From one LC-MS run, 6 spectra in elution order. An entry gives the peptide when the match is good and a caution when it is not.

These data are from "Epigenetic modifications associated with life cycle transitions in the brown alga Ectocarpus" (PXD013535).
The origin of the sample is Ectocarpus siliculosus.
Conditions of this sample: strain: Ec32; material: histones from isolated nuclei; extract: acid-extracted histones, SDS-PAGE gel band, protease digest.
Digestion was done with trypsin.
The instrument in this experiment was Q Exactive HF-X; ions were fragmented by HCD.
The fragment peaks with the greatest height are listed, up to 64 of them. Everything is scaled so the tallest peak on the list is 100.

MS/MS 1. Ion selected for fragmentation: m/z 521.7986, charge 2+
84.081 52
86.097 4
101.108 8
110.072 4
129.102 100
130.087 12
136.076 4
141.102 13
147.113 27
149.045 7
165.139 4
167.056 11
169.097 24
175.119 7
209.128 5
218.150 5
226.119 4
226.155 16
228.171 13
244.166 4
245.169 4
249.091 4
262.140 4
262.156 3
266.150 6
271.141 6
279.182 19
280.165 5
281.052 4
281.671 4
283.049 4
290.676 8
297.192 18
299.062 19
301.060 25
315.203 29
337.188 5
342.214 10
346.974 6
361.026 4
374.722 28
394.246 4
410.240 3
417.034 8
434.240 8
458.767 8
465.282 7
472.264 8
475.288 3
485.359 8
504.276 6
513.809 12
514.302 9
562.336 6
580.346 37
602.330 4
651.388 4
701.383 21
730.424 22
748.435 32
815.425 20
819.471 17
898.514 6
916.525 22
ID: VKNPETNLK
Certainty: 80%
Precursor neutral mass: 1041.583 Da
Fragment matches: 84.08 [Imm-K-17] | 86.10 [Imm-L/I] | 101.11 [Imm-K] | 129.10 [y1-18] | 130.09 [y1-17] | 147.11 [y1] | 228.17 [b2] | 342.21 [b3] | 472.26 [y8^2] | 475.29 [y4] | 701.38 [y6] | 815.43 [y7]

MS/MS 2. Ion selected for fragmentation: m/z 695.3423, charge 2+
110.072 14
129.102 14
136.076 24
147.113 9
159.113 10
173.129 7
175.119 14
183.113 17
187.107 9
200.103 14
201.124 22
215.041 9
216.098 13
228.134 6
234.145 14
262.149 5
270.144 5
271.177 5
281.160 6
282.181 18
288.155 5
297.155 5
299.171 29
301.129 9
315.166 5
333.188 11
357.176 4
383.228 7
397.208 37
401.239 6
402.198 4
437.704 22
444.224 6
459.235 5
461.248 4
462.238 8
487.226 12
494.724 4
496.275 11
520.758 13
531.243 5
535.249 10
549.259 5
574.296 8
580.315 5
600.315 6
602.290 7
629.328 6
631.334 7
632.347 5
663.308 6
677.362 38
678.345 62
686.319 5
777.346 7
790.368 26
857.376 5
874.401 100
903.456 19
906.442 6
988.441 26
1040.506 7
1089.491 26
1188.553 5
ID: ISVTNPNQSDASR as its M+1 isotope
Certainty: 99%
Modifications: none | Bond coverage: 10 of 12 | Organism: Ectocarpus siliculosus | Precursor neutral mass: 1388.670 Da (M+1 peak) | Stretches of unproven order: I1-S2, S9-D10
Fragment matches: 173.13 [a2] | 175.12 [y1] | 183.11 [b2-18] | 201.12 [b2] | 262.15 [y2] | 270.14 [int SVT-18] | 282.18 [b3-18] | 288.16 [int SVT] | 297.16 [int VTN-18] | 315.17 [int VTN] | 333.19 [y3] | 383.23 [b4-18] | 401.24 [b4] | 402.20 [int SVTN] | 437.70 [y8^2] | 494.72 [y9^2] | 535.25 [y5] | 663.31 [y6] | 686.32 [precursor-17^2] | 777.35 [y7] | 857.38 [y8-17] | 874.40 [y8] | 988.44 [y9] | 1089.49 [y10] | 1188.55 [y11]

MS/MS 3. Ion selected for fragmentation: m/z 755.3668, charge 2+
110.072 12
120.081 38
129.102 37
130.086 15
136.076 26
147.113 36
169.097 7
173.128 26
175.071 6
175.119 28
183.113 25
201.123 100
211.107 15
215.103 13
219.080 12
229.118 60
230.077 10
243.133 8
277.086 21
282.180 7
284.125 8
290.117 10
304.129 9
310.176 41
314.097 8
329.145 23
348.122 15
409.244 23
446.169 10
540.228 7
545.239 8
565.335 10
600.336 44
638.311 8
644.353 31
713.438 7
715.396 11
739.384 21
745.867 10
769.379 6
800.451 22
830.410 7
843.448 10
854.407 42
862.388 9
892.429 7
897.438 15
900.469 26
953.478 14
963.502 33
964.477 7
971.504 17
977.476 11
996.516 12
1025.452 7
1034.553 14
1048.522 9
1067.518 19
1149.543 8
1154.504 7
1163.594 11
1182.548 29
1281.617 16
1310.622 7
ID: EVVDNVDC[Propionamide]GVVYK
Certainty: 90%
Modifications: propionamide on C8 | Bond coverage: 10 of 12 | Organism: Ectocarpus siliculosus | Precursor neutral mass: 1508.719 Da | Stretches of unproven order: E1-V2, G9-V10
Fragment matches: 129.10 [y1-18] | 130.09 [y1-17] | 136.08 [Imm-Y] | 147.11 [y1] | 201.12 [a2] | 211.11 [b2-18] | 215.10 [int VD] | 229.12 [b2] | 230.08 [int DN] | 310.18 [y2] | 329.15 [int VDN] | 409.24 [y3] | 446.17 [int VDC[Propionamide]G] | 540.23 [b5-17] | 565.34 [y5] | 638.31 [b6-18] | 739.38 [y6] | 854.41 [y7] | 953.48 [y8] | 1067.52 [y9] | 1182.55 [y10] | 1281.62 [y11]

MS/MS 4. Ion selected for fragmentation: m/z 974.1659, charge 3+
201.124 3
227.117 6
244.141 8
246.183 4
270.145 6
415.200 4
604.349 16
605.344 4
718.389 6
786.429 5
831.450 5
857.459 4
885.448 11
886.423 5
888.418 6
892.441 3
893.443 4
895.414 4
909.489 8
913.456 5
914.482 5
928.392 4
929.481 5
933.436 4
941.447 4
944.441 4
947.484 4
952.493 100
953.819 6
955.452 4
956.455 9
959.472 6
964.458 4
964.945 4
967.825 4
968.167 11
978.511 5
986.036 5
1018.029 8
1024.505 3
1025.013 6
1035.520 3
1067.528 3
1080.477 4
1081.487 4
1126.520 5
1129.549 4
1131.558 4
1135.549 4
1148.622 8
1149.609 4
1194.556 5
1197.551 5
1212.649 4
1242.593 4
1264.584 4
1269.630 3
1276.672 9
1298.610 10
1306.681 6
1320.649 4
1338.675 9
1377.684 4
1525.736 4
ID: SRPTTINDVFGSIEREM[Oxidation]LAPWGLASR as its M+1 isotope
Certainty: 60%
Precursor neutral mass: 2919.476 Da (M+1 peak)
Fragment matches: 227.12 [b2-17] | 244.14 [b2] | 786.43 [y7] | 857.46 [y8] | 885.45 [b8] | 893.44 [b16-17^2] | 952.49 [precursor-64^3] | 959.47 [y17-18^2] | 967.83 [precursor-18^3] | 968.17 [precursor-17^3] | 1018.03 [y18^2] | 1067.53 [b19^2] | 1131.56 [b10] | 1306.68 [y24-64^2] | 1320.65 [b24-18^2] | 1338.68 [y24^2]

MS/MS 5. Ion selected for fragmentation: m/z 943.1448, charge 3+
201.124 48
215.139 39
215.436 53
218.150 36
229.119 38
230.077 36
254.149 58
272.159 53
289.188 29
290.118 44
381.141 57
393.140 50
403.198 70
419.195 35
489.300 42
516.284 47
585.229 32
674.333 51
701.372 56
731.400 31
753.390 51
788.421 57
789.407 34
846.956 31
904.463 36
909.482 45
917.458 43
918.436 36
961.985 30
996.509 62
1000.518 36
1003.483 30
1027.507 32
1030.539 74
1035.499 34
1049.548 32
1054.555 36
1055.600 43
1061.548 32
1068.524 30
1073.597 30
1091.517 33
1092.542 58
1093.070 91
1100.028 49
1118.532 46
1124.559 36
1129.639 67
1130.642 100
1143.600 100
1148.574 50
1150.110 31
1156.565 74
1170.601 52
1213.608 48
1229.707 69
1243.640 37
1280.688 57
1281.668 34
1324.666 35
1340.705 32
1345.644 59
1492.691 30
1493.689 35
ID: ITGMLLEM[Oxidation]DN[Deamidated]GELLHLLESPDSLAAK
Certainty: 98%
Modifications: oxidation on M8 and deamidation on N10 | Bond coverage: 17 of 25 | Organism: Ectocarpus siliculosus | Precursor neutral mass: 2826.413 Da | Stretches of unproven order: I1-T2, G11-L14, H15-L16, P20-D21, S22-L23, A25-K26
Fragment matches: 201.12 [y2-17] | 215.14 [b2] | 218.15 [y2] | 254.15 [b3-18] | 272.16 [b3] | 289.19 [y3] | 290.12 [int TGM] | 403.20 [b4] | 489.30 [y5] | 516.28 [b5] | 701.37 [y7] | 788.42 [y8] | 846.96 [y16^2] | 904.46 [y17^2] | 917.46 [y9] | 961.99 [y18^2] | 1030.54 [y10] | 1035.50 [y19^2] | 1091.52 [y20-17^2] | 1100.03 [y20^2] | 1124.56 [y21-64^2] | 1156.57 [y21^2] | 1280.69 [y12]

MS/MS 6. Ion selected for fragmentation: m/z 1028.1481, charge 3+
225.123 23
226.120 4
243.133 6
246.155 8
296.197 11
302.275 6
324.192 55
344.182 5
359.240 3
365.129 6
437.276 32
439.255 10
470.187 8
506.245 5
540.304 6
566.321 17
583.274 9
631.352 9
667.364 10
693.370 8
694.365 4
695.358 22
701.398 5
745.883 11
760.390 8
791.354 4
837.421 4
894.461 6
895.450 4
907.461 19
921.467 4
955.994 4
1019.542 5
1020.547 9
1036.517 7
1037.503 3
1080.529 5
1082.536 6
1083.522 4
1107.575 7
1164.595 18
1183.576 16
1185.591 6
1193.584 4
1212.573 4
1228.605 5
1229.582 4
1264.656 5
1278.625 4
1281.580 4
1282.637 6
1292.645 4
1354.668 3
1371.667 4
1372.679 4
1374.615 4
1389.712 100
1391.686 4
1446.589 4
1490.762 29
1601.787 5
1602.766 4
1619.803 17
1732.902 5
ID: SVFYNEAGGNIEFADNAVFDDIGTNVFR as its M+1 isotope
Certainty: 85%
Modifications: none | Bond coverage: 7 of 27 | Organism: Ectocarpus siliculosus | Precursor neutral mass: 3081.422 Da (M+1 peak) | Stretches of unproven order: S1-F3, Y4-E12, F13-A17, D21-I22, G23-R28
Fragment matches: 583.27 [y10-18^2] | 693.37 [y6] | 921.47 [y8] | 1036.52 [y9] | 1183.58 [y10] | 1264.66 [y11-18] | 1281.58 [b12] | 1282.64 [y11] | 1374.62 [y25^2]